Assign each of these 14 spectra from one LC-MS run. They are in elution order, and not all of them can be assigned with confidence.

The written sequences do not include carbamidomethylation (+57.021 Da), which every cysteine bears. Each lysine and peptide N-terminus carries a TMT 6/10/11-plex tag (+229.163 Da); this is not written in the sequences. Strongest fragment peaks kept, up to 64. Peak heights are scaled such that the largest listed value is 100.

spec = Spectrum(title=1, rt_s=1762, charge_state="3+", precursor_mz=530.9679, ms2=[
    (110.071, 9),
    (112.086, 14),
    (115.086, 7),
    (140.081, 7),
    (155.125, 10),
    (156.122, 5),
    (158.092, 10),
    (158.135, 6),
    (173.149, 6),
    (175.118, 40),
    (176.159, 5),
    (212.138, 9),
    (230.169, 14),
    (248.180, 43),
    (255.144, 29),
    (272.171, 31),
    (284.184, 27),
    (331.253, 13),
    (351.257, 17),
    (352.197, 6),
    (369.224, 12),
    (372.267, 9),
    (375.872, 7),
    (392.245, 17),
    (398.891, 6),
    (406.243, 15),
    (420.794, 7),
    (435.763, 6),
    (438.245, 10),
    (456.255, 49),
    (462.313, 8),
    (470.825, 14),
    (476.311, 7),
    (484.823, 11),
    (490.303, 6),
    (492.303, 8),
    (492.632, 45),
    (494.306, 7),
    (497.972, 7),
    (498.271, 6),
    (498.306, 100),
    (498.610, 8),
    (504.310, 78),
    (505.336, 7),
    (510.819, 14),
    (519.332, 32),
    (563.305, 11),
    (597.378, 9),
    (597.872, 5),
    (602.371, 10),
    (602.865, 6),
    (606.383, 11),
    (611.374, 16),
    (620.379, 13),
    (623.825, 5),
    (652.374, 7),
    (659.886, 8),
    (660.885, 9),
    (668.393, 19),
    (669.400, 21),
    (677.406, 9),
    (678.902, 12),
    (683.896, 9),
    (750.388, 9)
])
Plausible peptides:
1. KRPQS(ph)PSPR [0.99]
Molecular formula: C60[13C]8H118N19[15N]2O20P | From protein: Protein SCAF11 (SCAF11, Q99590)
Ions assigned: 498.306: prec-H3PO4³⁺, 456.255: y4, 175.118: y1, 519.332: b5-H3PO4²⁺, 272.171: y2, 255.144: y2-NH3, 611.374: b7-H3PO4²⁺, 112.086: imm. R-NH3, 230.169: tag ion, 484.823: b4²⁺, 158.092: y1-NH3, 438.245: y4-H2O, 750.388: y7-H3PO4, 372.267: b2²⁺, 476.311: b4-NH3²⁺, 420.794: b3²⁺

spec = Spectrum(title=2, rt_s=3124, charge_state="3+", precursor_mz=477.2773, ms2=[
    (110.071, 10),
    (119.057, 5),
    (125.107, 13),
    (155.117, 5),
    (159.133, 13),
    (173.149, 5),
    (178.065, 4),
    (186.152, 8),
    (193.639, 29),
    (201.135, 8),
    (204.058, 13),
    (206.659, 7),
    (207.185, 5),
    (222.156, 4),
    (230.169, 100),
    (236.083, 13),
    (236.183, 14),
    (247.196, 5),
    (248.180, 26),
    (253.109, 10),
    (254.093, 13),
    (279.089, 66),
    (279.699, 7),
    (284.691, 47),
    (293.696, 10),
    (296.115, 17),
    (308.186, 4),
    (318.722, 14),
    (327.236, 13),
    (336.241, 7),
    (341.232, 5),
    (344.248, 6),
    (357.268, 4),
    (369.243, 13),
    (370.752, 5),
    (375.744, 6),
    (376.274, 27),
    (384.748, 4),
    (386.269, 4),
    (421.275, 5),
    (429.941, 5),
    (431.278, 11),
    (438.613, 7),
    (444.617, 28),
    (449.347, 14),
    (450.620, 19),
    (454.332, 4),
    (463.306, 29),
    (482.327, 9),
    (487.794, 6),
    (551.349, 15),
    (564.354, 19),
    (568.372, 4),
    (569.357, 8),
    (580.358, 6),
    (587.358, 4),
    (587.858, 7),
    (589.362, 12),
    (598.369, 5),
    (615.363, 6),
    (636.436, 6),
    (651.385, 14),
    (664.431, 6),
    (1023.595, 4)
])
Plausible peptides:
1. RLS(ph)LSTSK [0.95]
Molecular formula: C53[13C]8H111N14[15N]2O20P | From protein: Delta-1-pyrroline-5-carboxylate synthase (ALDH18A1, P54886)
Ions assigned: 230.169: tag ion, 284.691: b3-H3PO4²⁺, 463.306: y2, 193.639: b1²⁺, 444.617: prec-H3PO4³⁺, 376.274: y1, 564.354: y3, 651.385: y4, 482.327: b2-NH3, 341.232: b4-H3PO4²⁺, 384.748: b5-H3PO4²⁺, 568.372: b3-H3PO4, 386.269: b1

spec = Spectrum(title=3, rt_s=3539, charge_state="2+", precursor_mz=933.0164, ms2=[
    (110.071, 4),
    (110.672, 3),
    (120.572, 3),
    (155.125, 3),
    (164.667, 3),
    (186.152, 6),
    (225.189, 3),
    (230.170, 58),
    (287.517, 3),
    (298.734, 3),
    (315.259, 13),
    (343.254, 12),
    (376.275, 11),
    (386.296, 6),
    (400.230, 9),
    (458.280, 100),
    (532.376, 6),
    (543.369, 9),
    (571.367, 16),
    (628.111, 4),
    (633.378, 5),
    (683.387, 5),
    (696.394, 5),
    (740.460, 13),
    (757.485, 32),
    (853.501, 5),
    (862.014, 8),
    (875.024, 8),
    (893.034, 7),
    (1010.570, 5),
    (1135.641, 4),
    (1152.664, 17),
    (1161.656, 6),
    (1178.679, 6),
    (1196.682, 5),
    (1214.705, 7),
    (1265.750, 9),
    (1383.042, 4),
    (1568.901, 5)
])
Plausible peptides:
1. LDIPTGTT(ph)PQRK [0.65]
2. LDIPT(ph)GTTPQRK [0.20]
3. LDIPTGT(ph)TPQRK [0.10]
From protein: Kinesin-like protein KIF11 (KIF11, P52732)
Ions assigned for the leading candidate: 458.280: b2, 230.170: tag ion, 757.485: y4, 571.367: b3, 315.259: a1, 740.460: y4-NH3, 343.254: b1, 376.275: y1, 543.369: a3, 532.376: y2, 1010.570: b8-H3PO4, 696.394: b11-H3PO4²⁺

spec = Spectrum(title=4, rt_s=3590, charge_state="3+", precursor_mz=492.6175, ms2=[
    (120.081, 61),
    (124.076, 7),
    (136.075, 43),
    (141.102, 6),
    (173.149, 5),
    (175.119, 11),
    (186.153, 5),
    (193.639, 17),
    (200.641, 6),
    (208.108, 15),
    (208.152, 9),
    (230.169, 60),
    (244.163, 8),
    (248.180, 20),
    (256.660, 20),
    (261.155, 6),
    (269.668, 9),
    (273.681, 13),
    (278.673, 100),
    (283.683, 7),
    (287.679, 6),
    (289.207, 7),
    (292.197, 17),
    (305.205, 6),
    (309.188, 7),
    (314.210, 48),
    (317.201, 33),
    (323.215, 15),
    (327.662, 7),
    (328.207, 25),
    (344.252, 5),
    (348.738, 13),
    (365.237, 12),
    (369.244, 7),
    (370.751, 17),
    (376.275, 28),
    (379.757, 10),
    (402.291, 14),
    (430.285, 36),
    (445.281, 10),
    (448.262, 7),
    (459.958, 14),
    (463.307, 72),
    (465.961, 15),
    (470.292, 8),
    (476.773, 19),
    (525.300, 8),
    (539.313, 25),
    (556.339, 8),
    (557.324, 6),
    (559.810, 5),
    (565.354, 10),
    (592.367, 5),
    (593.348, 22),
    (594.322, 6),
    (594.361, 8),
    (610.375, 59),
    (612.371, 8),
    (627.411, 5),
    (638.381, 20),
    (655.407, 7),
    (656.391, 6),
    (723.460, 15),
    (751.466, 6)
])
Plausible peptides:
1. RTS(ph)VLFSK [0.98]
Molecular formula: C58[13C]8H113N14[15N]2O19P | From protein: Peregrin (BRPF1, P55201)
Ions assigned: 278.673: b3-H3PO4²⁺, 463.307: y2, 120.081: imm. F, 230.169: tag ion, 610.375: y3, 376.275: y1, 328.207: b4-H3PO4²⁺, 593.348: y3-NH3, 193.639: b1²⁺, 723.460: y4, 459.958: prec-H3PO4³⁺, 244.163: b2²⁺, 470.292: b2-NH3, 556.339: b3-H3PO4, 655.407: b4-H3PO4, 327.662: b3²⁺, 592.367: y3-H2O

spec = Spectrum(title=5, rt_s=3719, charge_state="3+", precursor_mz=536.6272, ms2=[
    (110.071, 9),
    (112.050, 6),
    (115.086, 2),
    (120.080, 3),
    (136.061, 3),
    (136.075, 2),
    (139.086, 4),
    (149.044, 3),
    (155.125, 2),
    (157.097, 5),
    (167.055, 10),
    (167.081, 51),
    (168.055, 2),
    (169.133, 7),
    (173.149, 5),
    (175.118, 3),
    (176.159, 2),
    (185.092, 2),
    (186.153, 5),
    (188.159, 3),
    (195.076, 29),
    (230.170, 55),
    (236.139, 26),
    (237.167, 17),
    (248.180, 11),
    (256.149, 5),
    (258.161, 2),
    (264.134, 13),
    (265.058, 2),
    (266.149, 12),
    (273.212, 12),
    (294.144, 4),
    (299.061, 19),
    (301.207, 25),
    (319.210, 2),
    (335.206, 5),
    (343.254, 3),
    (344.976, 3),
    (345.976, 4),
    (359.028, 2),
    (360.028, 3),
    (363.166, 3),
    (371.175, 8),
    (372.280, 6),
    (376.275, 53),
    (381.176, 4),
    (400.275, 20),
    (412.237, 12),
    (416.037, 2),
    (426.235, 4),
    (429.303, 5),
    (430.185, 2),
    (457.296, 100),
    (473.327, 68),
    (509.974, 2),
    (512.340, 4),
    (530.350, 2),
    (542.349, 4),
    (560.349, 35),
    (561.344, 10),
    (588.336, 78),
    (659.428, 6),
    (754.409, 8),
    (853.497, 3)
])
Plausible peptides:
1. AVGMPS(ph)PVSPK [0.99]
Molecular formula: C63[13C]8H121N14[15N]2O21PS | From protein: AF4/FMR2 family member 4 (AFF4, Q9UHB7)
Ions assigned: 457.296: b3, 588.336: b4, 473.327: y2, 230.170: tag ion, 376.275: y1, 167.081: SP-H2O internal, 301.207: b1, 400.275: b2, 237.167: y2²⁺, 273.212: a1, 754.409: b6-H3PO4, 372.280: a2, 659.428: y4, 429.303: a3, 157.097: VG internal, 542.349: y3-H2O, 185.092: SP internal, 265.058: PS(ph) internal

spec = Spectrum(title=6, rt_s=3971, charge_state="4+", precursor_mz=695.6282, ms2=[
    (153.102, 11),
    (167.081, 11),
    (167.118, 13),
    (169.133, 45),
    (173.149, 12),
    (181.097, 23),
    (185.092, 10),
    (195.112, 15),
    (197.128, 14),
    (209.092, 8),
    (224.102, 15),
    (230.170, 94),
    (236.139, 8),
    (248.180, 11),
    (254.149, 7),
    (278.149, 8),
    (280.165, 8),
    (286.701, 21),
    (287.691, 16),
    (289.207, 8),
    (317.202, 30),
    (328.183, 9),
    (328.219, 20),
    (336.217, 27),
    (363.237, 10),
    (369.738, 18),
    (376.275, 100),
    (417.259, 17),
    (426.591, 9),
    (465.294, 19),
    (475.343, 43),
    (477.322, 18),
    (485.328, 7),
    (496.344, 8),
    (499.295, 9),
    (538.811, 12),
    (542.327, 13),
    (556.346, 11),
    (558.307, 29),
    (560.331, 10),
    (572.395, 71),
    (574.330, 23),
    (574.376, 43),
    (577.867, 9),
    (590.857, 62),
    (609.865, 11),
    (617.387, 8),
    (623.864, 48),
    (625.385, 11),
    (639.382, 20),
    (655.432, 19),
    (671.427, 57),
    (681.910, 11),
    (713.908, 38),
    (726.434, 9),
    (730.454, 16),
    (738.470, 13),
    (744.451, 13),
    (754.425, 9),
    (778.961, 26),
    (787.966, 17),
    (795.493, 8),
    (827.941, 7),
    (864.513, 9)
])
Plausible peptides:
1. SPSGPVKS(ph)PPLSPVGTT(ph)PVK [0.98]
Molecular formula: C111[13C]12H208N25[15N]3O39P2 | From protein: Ashwin (C2orf49, Q9BVC5)
Ions assigned: 376.275: y1, 230.170: tag ion, 572.395: y3, 590.857: b8-H3PO4²⁺, 475.343: y2, 317.202: b1, 558.307: b4, 286.701: y3²⁺, 328.219: y4-H3PO4²⁺, 639.382: b9-H3PO4²⁺, 655.432: y4-H3PO4, 787.966: b12-H3PO4²⁺, 744.451: b11-H3PO4²⁺, 556.346: b7²⁺, 726.434: a6, 754.425: b6, 795.493: PSGPVK internal, 289.207: a1, 254.149: GPV internal

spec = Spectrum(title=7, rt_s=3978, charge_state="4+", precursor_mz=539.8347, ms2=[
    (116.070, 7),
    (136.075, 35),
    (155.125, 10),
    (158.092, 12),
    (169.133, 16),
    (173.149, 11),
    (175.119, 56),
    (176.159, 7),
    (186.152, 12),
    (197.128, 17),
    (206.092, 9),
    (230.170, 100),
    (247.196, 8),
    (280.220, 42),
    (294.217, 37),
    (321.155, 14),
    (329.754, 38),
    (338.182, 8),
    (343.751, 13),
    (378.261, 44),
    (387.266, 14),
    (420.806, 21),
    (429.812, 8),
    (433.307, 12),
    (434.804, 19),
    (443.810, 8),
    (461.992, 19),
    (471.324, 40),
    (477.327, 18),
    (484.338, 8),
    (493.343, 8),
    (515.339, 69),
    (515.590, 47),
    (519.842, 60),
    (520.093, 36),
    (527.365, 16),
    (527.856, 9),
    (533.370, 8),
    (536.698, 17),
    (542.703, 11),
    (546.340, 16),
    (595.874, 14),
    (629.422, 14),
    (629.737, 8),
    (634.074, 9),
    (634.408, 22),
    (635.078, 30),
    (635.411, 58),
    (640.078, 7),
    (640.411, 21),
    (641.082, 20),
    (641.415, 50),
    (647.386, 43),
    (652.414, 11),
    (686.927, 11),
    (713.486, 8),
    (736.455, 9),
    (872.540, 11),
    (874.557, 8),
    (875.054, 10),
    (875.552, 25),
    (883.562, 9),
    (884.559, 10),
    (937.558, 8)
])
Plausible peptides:
1. KVS(ph)IVSKPVLYR [0.99]
Molecular formula: C89[13C]12H174N20[15N]3O25P | From protein: Rho GTPase-activating protein 35 (ARHGAP35, Q9NRY4)
Ions assigned: 230.170: tag ion, 515.339: prec-H3PO4⁴⁺, 175.119: y1, 641.415: VSKP internal, 515.590: prec-H3PO4⁴⁺ isotope, 378.261: b3-H3PO4²⁺, 647.386: y5, 294.217: b1²⁺, 136.075: imm. Y, 434.804: b4-H3PO4²⁺, 546.340: y7²⁺, 321.155: y2-NH3, 595.874: y8²⁺, 343.751: b2²⁺, 158.092: y1-NH3, 686.927: y10-H3PO4²⁺, 652.414: y9²⁺, 527.856: b6-H3PO4²⁺, 736.455: y11-H3PO4²⁺, 484.338: b5-H3PO4²⁺, 338.182: y2

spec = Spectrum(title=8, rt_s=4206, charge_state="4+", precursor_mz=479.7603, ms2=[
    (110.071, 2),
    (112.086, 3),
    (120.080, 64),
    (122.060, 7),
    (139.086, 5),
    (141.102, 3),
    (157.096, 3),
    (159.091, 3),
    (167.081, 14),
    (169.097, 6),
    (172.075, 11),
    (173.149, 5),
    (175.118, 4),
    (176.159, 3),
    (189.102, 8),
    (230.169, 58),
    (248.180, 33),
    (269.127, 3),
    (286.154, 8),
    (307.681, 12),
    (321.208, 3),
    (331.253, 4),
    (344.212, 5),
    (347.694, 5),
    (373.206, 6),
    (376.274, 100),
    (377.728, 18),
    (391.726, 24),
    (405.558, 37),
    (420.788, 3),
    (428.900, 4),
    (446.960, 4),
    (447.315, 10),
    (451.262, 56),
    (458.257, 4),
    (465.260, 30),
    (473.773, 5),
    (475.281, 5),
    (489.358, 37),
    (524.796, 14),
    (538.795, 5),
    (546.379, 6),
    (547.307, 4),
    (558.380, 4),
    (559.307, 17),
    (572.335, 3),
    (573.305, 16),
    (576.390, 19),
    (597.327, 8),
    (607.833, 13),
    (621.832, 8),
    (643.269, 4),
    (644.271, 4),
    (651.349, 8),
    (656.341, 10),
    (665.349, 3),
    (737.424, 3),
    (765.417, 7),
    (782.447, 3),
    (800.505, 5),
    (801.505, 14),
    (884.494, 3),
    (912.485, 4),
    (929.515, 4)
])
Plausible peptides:
1. NNRPAFFS(ph)PSLK [0.99]
Molecular formula: C79[13C]8H137N20[15N]2O24P | From protein: Uncharacterized protein KIAA0930 (KIAA0930, Q6ICG6)
Ions assigned: 376.274: y1, 120.080: imm. F, 230.169: tag ion, 489.358: y2, 465.260: b6²⁺, 391.726: b5²⁺, 576.390: y3, 573.305: b8-H3PO4²⁺, 307.681: b3²⁺, 621.832: b9-H3PO4²⁺, 597.327: b3-NH3, 765.417: b5-NH3, 169.097: PA internal, 347.694: b4-NH3²⁺, 538.795: b7²⁺, 344.212: b1, 458.257: b2, 912.485: b6-NH3, 558.380: y3-H2O, 929.515: b6, 665.349: b10-H3PO4²⁺, 141.102: PA-CO internal, 782.447: b5, 112.086: imm. R-NH3

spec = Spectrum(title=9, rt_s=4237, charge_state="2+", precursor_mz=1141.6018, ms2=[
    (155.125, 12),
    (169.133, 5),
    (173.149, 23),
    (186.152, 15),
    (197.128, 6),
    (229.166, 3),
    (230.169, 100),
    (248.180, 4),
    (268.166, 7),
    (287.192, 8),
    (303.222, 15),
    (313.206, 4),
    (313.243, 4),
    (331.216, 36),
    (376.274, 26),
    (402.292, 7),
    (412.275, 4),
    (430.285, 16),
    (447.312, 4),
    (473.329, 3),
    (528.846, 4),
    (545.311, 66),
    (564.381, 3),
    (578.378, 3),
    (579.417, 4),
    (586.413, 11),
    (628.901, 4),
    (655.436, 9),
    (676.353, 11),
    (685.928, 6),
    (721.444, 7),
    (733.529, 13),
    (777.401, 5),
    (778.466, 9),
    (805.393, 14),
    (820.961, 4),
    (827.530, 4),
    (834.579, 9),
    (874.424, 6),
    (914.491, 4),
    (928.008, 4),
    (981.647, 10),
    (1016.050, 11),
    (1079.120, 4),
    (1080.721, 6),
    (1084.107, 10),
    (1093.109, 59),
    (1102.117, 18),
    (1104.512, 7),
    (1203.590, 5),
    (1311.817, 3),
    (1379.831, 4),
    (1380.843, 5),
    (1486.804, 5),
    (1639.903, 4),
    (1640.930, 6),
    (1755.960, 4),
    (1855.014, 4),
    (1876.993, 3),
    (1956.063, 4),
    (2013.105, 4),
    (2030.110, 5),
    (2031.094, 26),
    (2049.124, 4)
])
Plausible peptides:
1. TVDMES(ph)TEVFTKK [0.70]
2. TVDMEST(ph)EVFTKK [0.25]
From protein: Alpha-S2-casein (CSN1S2, P02663)
Ions assigned for the leading candidate: 230.169: tag ion, 545.311: b3, 331.216: b1, 376.274: y1, 430.285: b2, 303.222: a1, 805.393: b5, 733.529: y2, 676.353: b4, 981.647: y4, 834.579: y3, 402.292: a2, 1104.512: b8-H3PO4, 1080.721: y5, 1380.843: y8-H3PO4 isotope, 777.401: a5, 412.275: b2-H2O, 1379.831: y8-H3PO4, 1639.903: y10-H3PO4

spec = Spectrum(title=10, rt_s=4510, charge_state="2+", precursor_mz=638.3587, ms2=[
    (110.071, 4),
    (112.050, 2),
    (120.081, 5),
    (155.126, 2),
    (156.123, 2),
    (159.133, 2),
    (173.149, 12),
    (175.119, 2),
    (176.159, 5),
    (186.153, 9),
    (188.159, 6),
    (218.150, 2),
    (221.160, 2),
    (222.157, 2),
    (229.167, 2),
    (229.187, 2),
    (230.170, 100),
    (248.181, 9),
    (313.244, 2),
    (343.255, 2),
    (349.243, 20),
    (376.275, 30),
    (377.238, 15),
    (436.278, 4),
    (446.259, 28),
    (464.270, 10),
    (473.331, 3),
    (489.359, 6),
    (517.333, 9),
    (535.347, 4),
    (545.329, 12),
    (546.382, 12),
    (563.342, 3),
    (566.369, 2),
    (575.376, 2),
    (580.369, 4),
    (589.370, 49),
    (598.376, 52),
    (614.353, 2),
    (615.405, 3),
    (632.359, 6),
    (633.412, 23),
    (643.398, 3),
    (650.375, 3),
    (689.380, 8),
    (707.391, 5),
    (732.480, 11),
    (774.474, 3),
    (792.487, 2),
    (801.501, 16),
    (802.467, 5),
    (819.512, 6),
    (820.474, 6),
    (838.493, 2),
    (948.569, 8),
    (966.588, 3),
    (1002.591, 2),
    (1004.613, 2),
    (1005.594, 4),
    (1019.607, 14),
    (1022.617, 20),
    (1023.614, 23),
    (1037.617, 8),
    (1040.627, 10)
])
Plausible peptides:
1. FS(ph)VSGLK [0.98]
Molecular formula: C50[13C]8H97N10[15N]2O17P
Ions assigned: 230.170: tag ion, 589.370: prec-H3PO4²⁺, 376.275: y1, 446.259: b2-H3PO4, 633.412: y4, 349.243: a1, 801.501: y6-H3PO4, 377.238: b1, 545.329: b3-H3PO4, 546.382: y3, 732.480: y5, 689.380: b5-H3PO4, 489.359: y2, 632.359: b4-H3PO4, 120.081: imm. F, 802.467: b6-H3PO4, 615.405: y4-H2O

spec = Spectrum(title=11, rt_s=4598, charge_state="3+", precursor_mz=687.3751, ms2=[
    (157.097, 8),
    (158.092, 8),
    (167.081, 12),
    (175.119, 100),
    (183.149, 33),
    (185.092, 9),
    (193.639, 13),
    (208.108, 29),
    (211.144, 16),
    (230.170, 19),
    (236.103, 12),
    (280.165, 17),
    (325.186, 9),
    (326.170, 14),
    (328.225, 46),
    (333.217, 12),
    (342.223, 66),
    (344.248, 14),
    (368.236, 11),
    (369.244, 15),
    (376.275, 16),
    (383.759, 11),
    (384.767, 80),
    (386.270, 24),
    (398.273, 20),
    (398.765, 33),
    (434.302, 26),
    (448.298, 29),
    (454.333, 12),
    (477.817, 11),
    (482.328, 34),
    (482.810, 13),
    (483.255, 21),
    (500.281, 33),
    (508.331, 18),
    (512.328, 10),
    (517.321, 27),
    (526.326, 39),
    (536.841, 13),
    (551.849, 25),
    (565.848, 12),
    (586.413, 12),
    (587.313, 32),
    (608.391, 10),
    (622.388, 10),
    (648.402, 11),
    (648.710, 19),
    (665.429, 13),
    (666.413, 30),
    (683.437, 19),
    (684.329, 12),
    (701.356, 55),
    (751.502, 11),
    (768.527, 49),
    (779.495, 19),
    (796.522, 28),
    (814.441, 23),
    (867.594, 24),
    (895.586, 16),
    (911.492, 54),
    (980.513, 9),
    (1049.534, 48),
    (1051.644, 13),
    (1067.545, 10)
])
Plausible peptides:
1. RIPSIVSS(ph)PLNSPLDR [0.50]
2. RIPSIVS(ph)SPLNSPLDR [0.45]
From protein: Nuclear pore complex protein Nup153 (NUP153, P49790)
Ions assigned for the leading candidate: 175.119: y1, 342.223: b4²⁺, 701.356: y6, 911.492: y8, 768.527: a5, 526.326: b8-H3PO4²⁺, 482.328: b2-NH3, 398.765: b5²⁺, 500.281: y4, 183.149: IP-CO internal, 587.313: y5, 666.413: b4-NH3, 448.298: b6²⁺, 796.522: b5, 386.270: b1, 867.594: a6, 814.441: y7, 483.255: y4-NH3, 230.170: tag ion, 779.495: b5-NH3, 683.437: b4, 211.144: IP internal, 895.586: b6, 326.170: PLD internal, 1051.644: b8-H3PO4, 665.429: b4-H2O, 193.639: b1²⁺, 482.810: b7-H2O²⁺, 684.329: y6-NH3, 167.081: PS-H2O internal, 333.217: b4-H2O²⁺, 1067.545: y10-H3PO4, 980.513: y9-H3PO4, 325.186: PLN internal, 185.092: PS internal, 158.092: y1-NH3, 157.097: PS-CO internal

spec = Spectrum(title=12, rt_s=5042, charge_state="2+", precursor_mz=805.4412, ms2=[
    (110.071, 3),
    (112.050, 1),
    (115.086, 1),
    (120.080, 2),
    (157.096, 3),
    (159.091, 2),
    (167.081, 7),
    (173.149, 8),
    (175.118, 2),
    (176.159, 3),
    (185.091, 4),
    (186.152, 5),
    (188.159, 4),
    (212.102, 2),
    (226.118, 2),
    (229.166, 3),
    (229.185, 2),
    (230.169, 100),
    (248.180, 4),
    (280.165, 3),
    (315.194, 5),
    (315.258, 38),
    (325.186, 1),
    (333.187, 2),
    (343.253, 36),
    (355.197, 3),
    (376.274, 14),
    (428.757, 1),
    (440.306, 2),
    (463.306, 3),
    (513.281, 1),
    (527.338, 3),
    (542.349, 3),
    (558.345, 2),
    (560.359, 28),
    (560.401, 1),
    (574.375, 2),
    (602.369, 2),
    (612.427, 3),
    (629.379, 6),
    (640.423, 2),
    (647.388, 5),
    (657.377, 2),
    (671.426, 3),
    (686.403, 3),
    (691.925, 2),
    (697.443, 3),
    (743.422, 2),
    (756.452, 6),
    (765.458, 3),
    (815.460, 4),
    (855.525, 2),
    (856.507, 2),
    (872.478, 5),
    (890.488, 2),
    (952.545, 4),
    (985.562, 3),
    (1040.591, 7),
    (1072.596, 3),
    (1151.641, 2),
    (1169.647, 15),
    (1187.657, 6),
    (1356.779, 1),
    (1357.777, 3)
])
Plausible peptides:
1. IPSLGWS(ph)PSK [0.99]
Molecular formula: C66[13C]8H119N14[15N]2O21P | From protein: Protein AHNAK2 (AHNAK2, Q8IVF2)
Ions assigned: 230.169: tag ion, 315.258: a1, 343.253: b1, 560.359: y3, 1169.647: y9-H3PO4, 376.274: y1, 167.081: PS-H2O internal, 756.452: prec-H3PO4²⁺, 629.379: y4-H3PO4, 872.478: y6-H3PO4, 185.091: PS internal, 815.460: y5-H3PO4, 952.545: b7-H3PO4, 697.443: b5, 463.306: y2, 527.338: b3, 612.427: a4, 157.096: PS-CO internal, 985.562: y7-H3PO4, 542.349: y3-H2O, 355.197: PSLG internal, 1072.596: y8-H3PO4, 640.423: b4, 159.091: imm. W, 440.306: b2

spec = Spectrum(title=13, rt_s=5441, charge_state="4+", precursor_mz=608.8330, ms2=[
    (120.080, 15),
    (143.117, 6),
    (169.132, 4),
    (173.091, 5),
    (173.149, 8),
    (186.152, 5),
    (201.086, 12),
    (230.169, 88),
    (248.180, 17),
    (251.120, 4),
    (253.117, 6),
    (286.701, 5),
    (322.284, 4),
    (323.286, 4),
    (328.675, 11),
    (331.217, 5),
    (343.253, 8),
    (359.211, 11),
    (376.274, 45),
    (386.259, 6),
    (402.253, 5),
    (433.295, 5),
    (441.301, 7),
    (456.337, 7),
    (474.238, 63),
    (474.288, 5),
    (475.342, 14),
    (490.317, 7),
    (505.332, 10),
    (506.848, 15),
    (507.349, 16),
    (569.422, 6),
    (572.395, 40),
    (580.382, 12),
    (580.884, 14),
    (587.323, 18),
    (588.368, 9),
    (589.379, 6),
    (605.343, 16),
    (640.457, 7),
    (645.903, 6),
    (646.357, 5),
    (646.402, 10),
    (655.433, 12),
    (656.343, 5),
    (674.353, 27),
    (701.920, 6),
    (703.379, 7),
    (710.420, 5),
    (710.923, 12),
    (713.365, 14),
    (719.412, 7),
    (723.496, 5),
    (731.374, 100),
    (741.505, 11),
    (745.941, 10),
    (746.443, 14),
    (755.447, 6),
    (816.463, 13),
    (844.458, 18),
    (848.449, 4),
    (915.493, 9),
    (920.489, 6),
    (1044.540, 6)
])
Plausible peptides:
1. EDLSGIAEMFKT(ph)PVK [0.99]
Molecular formula: C98[13C]12H182N20[15N]3O33PS | From protein: Proliferation marker protein Ki-67 (MKI67, P46013)
Ions assigned: 731.374: b5, 230.169: tag ion, 474.238: b2, 376.274: y1, 572.395: y3, 674.353: b4, 587.323: b3, 844.458: b6, 507.349: y5-H3PO4²⁺ isotope, 506.848: y5-H3PO4²⁺, 120.080: imm. F, 746.443: y9-H3PO4²⁺ isotope, 475.342: y2, 580.884: y6-H3PO4²⁺ isotope, 713.365: b5-H2O, 816.463: a6, 580.382: y6-H3PO4²⁺, 655.433: y4-H3PO4, 201.086: AE internal, 359.211: b1, 646.402: y7-H3PO4²⁺ isotope, 505.332: FK internal, 745.941: y9-H3PO4²⁺, 915.493: b7, 703.379: a5, 645.903: y7-H3PO4²⁺, 1044.540: b8, 286.701: y3²⁺, 656.343: b4-H2O, 331.217: a1, 646.357: a4, 173.091: AE-CO internal, 710.420: y8-H3PO4²⁺

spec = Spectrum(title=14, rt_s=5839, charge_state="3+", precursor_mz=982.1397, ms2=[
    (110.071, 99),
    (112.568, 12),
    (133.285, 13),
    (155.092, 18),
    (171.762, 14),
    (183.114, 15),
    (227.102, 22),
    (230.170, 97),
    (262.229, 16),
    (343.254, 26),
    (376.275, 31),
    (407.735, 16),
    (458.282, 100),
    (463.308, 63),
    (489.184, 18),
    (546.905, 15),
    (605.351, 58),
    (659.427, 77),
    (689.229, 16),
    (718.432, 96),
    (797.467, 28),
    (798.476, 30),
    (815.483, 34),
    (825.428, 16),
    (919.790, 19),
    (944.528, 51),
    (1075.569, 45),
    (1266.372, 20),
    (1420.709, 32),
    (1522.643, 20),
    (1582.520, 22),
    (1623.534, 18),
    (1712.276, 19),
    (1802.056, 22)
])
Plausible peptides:
1. LDFLPEMMVDHCSLNSS(ph)PVSK [0.75]
2. LDFLPEMMVDHCSLNS(ph)SPVSK [0.15]
3. LDFLPEMMVDHCS(ph)LNSSPVSK [0.10]
From protein: Isoform 4 of CUGBP Elav-like family member 1 (CELF1, Q92879-4)
Ions assigned for the leading candidate: 458.282: b2, 110.071: imm. H, 230.170: tag ion, 718.432: b4, 659.427: y4, 463.308: y2, 605.351: b3, 944.528: b6, 1075.569: b7, 815.483: b5, 1420.709: b10, 376.275: y1, 797.467: b5-H2O, 343.254: b1, 227.102: PE internal, 489.184: PEMM internal

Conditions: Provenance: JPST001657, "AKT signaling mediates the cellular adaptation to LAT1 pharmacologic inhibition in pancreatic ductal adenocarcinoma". Sampled organism(s): Homo sapiens. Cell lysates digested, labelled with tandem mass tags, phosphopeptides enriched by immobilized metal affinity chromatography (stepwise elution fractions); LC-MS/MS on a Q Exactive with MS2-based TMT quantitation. Cleaved with trypsin. The peptides were measured on Q Exactive.